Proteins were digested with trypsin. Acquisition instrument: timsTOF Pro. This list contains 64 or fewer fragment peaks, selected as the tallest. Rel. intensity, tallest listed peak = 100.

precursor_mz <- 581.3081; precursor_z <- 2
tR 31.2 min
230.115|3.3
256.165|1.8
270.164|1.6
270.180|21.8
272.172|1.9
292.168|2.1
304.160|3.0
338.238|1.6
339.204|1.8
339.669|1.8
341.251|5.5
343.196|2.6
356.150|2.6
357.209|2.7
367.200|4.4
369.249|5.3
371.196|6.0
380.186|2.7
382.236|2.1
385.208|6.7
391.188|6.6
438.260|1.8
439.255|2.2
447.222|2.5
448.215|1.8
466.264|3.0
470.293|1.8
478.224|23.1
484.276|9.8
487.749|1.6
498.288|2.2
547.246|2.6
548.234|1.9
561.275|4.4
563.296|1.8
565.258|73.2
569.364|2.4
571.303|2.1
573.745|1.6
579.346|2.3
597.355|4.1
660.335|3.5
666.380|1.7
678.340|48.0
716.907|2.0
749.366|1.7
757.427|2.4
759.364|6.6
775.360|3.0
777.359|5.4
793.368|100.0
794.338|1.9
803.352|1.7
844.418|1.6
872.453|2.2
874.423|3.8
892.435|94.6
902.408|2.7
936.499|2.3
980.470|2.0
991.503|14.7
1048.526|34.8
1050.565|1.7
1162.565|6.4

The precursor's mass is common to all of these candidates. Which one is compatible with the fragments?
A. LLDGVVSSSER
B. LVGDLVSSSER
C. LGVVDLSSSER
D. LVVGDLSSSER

Option C: LGVVDLSSSER. Ion matches (b and y): 7 for A, 10 for B, 13 for C and 11 for D.

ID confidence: very high
Labelled peaks:
- internal GVV, 256.17
- b3, 270.18
- y2, 304.16
- a4, 341.25
- b4, 369.25
- y3, 391.19
- b5-H2O, 466.26
- y4, 478.22
- b5, 484.28
- y5-H2O, 547.25
- y5-NH3, 548.23
- y5, 565.26
- a6, 569.36
- b6-H2O, 579.35
- b6, 597.36
- y6-H2O, 660.34
- b7-H2O, 666.38
- y6, 678.34
- y7-H2O, 775.36
- y7, 793.37
- y8-H2O, 874.42
- y8, 892.44
- y9, 991.50
- y10, 1048.53